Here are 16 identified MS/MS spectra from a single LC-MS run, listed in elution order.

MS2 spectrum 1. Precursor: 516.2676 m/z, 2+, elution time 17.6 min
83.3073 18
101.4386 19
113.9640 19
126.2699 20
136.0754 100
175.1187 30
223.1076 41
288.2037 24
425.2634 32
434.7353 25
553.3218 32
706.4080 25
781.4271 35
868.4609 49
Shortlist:
* YSDIQHIR	0.99
Modified residues: none
Intensity explained: 79%
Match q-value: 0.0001
Labelled peaks: y1 = 175.1187; y2 = 288.2037; y3 = 425.2634; y4 = 553.3218; y6 = 781.4271; y7 = 868.4609; y7 2+ = 434.7353; a2 = 223.1076; imm Y = 136.0754

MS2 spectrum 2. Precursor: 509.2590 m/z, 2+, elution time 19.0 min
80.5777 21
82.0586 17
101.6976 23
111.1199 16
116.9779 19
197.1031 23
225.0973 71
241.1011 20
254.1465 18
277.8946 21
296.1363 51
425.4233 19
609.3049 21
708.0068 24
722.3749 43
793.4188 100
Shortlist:
* SHAIEAFSR	0.90
Modified residues: none
Intensity explained: 61%
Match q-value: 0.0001
Labelled peaks: y6 = 722.3749; y7 = 793.4188; b2 = 225.0973; b3 = 296.1363; b6 = 609.3049; a2 = 197.1031

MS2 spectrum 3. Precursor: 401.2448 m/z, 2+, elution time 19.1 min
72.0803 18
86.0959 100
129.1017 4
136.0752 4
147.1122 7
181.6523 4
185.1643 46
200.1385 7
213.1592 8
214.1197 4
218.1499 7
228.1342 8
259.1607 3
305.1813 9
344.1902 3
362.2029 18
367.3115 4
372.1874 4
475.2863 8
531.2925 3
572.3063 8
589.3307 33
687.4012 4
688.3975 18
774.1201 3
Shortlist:
* IVNLGSAK	0.99
Modified residues: none
Intensity explained: 92%
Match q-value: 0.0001
Labelled peaks: y1 = 147.1122; y2 = 218.1499; y3 = 305.1813; y4 = 362.2029; y5 = 475.2863; y6 = 589.3307; y7 = 688.3975; b2 = 213.1592; y1-H2O = 129.1017; y2-H2O = 200.1385; y4-H2O = 344.1902; y6-NH3 = 572.3063; a2 = 185.1643; int VN = 214.1197; int NL = 228.1342; int NLGS = 372.1874; imm V = 72.0803; imm L/I = 86.0959

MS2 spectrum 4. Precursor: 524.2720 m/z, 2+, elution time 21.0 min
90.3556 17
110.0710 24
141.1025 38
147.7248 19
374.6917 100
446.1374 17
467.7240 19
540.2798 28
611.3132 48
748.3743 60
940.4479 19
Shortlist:
* IWHATTYR	0.99
Modified residues: none
Intensity explained: 72%
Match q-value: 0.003
Labelled peaks: y4 = 540.2798; y5 = 611.3132; y6 = 748.3743; y6 2+ = 374.6917; y7 2+ = 467.7240; imm H = 110.0710

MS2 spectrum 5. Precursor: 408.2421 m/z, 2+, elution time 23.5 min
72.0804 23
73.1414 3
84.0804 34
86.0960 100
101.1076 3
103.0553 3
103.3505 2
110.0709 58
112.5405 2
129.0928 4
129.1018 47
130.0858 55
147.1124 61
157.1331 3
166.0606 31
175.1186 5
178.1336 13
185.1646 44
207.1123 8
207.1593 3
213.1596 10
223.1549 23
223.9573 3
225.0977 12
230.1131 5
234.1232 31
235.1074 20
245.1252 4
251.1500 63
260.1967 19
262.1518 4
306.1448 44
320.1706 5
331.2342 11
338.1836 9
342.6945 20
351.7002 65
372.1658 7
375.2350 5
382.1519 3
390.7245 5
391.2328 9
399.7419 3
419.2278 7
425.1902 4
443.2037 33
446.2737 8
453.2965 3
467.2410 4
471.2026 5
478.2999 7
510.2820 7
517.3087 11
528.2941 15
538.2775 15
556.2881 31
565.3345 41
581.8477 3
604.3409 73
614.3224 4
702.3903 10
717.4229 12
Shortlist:
* LHSFAIK	0.99
Modified residues: none
Intensity explained: 73%
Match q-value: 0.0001
Labelled peaks: y1 = 147.1124; y2 = 260.1967; y3 = 331.2342; y4 = 478.2999; y5 = 565.3345; y6 = 702.3903; y6 2+ = 351.7002; b2 = 251.1500; b3 = 338.1836; b5 = 556.2881; y1-H2O = 129.1018; y1-NH3 = 130.0858; y6-H2O 2+ = 342.6945; b3-H2O = 320.1706; b4-H2O = 467.2410; b4-H2O 2+ = 234.1232; b5-H2O = 538.2775; a2 = 223.1549; a5 = 528.2941; int SF-CO = 207.1123; int HS = 225.0977; int SF = 235.1074; int SFA = 306.1448; int HSF = 372.1658; int SFAI = 419.2278; int HSFA = 443.2037; imm K-NH3 = 84.0804; imm L/I = 86.0960; imm K = 101.1076; imm H = 110.0709

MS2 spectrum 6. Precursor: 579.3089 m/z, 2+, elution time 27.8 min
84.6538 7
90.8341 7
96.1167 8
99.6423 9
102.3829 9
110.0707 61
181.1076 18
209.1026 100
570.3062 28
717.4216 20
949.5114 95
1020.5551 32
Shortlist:
* HATMSGLSVVR	0.90
Modified residues: none
Intensity explained: 90%
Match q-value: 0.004
Labelled peaks: y7 = 717.4216; y9 = 949.5114; y10 = 1020.5551; b2 = 209.1026; a2 = 181.1076; precursor-H2O 2+ = 570.3062; imm H = 110.0707

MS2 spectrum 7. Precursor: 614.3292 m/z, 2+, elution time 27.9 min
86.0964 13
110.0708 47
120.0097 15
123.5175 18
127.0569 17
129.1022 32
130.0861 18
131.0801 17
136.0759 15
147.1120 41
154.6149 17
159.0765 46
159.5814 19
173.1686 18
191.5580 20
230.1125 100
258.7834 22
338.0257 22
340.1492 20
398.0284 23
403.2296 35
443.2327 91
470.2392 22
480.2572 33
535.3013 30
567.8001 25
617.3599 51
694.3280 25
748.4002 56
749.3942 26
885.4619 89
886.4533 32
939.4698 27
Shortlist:
* SAALHMTINAAK	0.99
Modified residues: none
Intensity explained: 71%
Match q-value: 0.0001
Labelled peaks: y1 = 147.1120; y4 = 403.2296; y6 = 617.3599; y7 = 748.4002; y8 = 885.4619; y8 2+ = 443.2327; y10 2+ = 535.3013; b2 = 159.0765; b3 = 230.1125; b5 = 480.2572; b9 = 939.4698; b9 2+ = 470.2392; y1-H2O = 129.1022; y1-NH3 = 130.0861; b7-H2O = 694.3280; a2 = 131.0801; imm L/I = 86.0964; imm H = 110.0708

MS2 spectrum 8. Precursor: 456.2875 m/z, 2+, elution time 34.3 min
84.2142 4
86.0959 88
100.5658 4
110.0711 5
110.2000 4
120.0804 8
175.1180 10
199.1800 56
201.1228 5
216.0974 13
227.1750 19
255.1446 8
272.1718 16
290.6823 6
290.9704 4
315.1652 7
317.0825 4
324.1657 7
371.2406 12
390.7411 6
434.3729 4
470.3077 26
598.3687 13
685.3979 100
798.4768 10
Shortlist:
* LLSQVVPR	0.99
Modified residues: none
Intensity explained: 88%
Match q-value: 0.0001
Labelled peaks: y1 = 175.1180; y2 = 272.1718; y3 = 371.2406; y4 = 470.3077; y5 = 598.3687; y6 = 685.3979; y7 = 798.4768; b2 = 227.1750; y2-NH3 = 255.1446; y7-H2O 2+ = 390.7411; a2 = 199.1800; int LS = 201.1228; int SQ = 216.0974; int SQV = 315.1652; imm L/I = 86.0959

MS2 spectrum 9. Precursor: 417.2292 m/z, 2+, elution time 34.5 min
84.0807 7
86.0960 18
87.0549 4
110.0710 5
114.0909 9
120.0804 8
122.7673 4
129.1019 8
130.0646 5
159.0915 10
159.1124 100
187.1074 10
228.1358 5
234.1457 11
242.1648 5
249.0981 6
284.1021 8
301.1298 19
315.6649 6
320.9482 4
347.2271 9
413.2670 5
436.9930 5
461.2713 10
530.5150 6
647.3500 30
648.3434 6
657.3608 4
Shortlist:
* SVWNLSK	0.95
Modified residues: none
Intensity explained: 76%
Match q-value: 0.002
Labelled peaks: y2 = 234.1457; y3 = 347.2271; y4 = 461.2713; y5 = 647.3500; b2 = 187.1074; y1-H2O = 129.1019; y5-NH3 2+ = 315.6649; a2 = 159.1124; int NL = 228.1358; int WN = 301.1298; imm K-NH3 = 84.0807; imm L/I = 86.0960; imm N = 87.0549; imm W = 159.0915

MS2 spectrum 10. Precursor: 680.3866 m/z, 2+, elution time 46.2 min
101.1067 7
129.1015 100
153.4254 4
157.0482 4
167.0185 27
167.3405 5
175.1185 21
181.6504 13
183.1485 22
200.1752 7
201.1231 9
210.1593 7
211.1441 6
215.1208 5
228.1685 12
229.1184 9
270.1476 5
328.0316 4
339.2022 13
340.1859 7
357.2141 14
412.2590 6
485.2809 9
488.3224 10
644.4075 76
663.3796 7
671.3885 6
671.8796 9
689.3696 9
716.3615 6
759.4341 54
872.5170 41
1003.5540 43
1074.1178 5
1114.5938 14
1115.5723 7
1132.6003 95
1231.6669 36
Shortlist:
* KVEMLDGVTIVR	0.99
Modified residues: none
Intensity explained: 67%
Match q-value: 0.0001
Labelled peaks: y1 = 175.1185; y4 = 488.3224; y6 = 644.4075; y7 = 759.4341; y8 = 872.5170; y9 = 1003.5540; y10 = 1132.6003; y11 = 1231.6669; b2 = 228.1685; b3 = 357.2141; b6 = 716.3615; y10-H2O = 1114.5938; y10-NH3 = 1115.5723; b2-H2O = 210.1593; b2-NH3 = 211.1441; b3-H2O = 339.2022; b3-NH3 = 340.1859; a1 = 101.1067; a2 = 200.1752; int VT = 201.1231; int VE = 229.1184

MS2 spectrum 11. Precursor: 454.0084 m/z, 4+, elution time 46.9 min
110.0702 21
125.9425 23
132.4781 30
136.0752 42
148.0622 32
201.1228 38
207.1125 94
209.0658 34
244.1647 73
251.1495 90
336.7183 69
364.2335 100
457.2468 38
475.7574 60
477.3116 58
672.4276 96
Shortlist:
* LHLIADTVGHVHLYPK	0.90
Modified residues: none
Intensity explained: 54%
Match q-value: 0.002
Labelled peaks: y2 = 244.1647; y8 2+ = 475.7574; b2 = 251.1495; b3 = 364.2335; b4 = 477.3116; int TV = 201.1228; imm H = 110.0702; imm Y = 136.0752

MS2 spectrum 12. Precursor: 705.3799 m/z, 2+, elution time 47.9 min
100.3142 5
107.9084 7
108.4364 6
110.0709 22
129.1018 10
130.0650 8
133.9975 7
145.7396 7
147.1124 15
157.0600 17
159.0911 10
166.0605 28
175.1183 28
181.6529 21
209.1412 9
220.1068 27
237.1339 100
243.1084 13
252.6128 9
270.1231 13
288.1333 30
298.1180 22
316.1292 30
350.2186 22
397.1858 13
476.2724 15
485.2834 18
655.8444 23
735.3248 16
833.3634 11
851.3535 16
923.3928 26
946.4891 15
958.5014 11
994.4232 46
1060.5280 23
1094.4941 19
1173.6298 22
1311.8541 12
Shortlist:
* VHINANWVESIK	0.99
Modified residues: none
Intensity explained: 38%
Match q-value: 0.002
Labelled peaks: y1 = 147.1124; y4 = 476.2724; y8 = 946.4891; y9 = 1060.5280; y10 = 1173.6298; y11 2+ = 655.8444; b2 = 237.1339; b3 = 350.2186; y1-H2O = 129.1018; a2 = 209.1412; imm H = 110.0709; imm W = 159.0911

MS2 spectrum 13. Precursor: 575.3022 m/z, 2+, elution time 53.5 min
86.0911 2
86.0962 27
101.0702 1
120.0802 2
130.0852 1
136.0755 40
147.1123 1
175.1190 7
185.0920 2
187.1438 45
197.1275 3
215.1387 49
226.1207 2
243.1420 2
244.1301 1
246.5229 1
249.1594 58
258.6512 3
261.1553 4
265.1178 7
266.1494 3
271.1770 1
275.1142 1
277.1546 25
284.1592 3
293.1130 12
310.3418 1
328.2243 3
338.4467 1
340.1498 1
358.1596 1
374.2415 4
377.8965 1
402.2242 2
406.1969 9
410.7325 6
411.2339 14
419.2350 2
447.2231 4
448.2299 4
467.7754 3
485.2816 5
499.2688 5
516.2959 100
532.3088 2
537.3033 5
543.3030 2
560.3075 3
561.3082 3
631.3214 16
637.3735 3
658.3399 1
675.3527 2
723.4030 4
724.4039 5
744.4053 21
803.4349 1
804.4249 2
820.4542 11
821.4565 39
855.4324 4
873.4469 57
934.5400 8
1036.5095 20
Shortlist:
* IYEIDPMLR	0.99
Modified residues: none
Intensity explained: 61%
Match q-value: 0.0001
Labelled peaks: y1 = 175.1190; y4 = 516.2959; y4 2+ = 258.6512; y5 = 631.3214; y6 = 744.4053; y7 = 873.4469; y8 = 1036.5095; b2 = 277.1546; b3 = 406.1969; y2-NH3 = 271.1770; y4-NH3 = 499.2688; y7-H2O = 855.4324; a2 = 249.1594; int YE-CO = 265.1178; int YE = 293.1130; int EID-H2O = 340.1498; int EID = 358.1596; imm L/I = 86.0962; imm Y = 136.0755
Likely also present: TLLPSVYLNK (2+, m/z 574.34): y1 = 147.1123; b2 = 215.1387; y2 = 261.1553; b3 = 328.2243; y3 = 374.2415; y4 = 537.3033; y6 = 723.4030; y7 = 820.4542

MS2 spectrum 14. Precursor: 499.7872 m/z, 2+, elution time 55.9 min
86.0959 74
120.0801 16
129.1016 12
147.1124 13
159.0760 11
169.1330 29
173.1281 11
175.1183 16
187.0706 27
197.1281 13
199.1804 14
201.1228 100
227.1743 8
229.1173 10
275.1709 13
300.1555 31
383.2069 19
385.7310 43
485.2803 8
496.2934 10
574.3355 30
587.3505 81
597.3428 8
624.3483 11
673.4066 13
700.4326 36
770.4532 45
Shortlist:
* DLPVWLQK	0.98
Modified residues: none
Intensity explained: 62%
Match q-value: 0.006
Labelled peaks: y1 = 147.1124; y2 = 275.1709; y4 = 574.3355; y5 = 673.4066; y6 = 770.4532; y6 2+ = 385.7310; b2 = 229.1173; y1-H2O = 129.1016; a2 = 201.1228; int PV-CO = 169.1330; int PV = 197.1281; int PVW = 383.2069; int LPVW = 496.2934; int PVWLQ = 624.3483; imm L/I = 86.0959

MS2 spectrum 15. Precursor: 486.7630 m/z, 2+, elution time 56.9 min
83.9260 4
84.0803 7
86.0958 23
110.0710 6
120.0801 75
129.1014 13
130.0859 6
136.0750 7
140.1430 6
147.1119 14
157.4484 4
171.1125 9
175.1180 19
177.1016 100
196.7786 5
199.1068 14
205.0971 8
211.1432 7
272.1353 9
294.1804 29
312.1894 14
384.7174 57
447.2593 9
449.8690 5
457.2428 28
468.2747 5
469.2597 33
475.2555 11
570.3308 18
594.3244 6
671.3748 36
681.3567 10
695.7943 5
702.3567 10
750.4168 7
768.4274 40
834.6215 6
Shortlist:
* GFPTIYFK	0.99
Modified residues: none
Intensity explained: 78%
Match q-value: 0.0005
Labelled peaks: y1 = 147.1119; y2 = 294.1804; y3 = 457.2428; y4 = 570.3308; y5 = 671.3748; y6 = 768.4274; y6 2+ = 384.7174; b2 = 205.0971; y1-H2O = 129.1014; y1-NH3 = 130.0859; y6-H2O = 750.4168; a2 = 177.1016; int PT-CO = 171.1125; int PT = 199.1068; int PTI = 312.1894; int PTIY = 475.2555; imm K-NH3 = 84.0803; imm L/I = 86.0958; imm F = 120.0801; imm Y = 136.0750

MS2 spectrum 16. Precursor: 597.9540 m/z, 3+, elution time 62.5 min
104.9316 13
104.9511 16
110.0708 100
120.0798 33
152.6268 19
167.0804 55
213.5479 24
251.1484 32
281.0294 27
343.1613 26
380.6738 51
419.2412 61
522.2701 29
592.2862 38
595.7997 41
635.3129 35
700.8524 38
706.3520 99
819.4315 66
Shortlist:
* QMDQVFSHLATDFPR	0.90
Modified residues: none
Intensity explained: 75%
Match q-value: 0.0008
Labelled peaks: y3 = 419.2412; y5 = 635.3129; y6 = 706.3520; y7 = 819.4315; y9 2+ = 522.2701; y10 2+ = 595.7997; y12-NH3 2+ = 700.8524; precursor-NH3 3+ = 592.2862; int HL = 251.1484; int DQV = 343.1613; imm H = 110.0708; imm F = 120.0798

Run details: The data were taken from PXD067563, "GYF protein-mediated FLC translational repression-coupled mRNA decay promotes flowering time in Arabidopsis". The analysed material came from Arabidopsis thaliana. Seedling protein extract pulled down with GFP-Trap agarose, on-bead trypsin digestion, C18 ZipTip desalting, LC-MS/MS on Orbitrap Eclipse. Digest: trypsin. Acquired on Orbitrap Eclipse with HCD.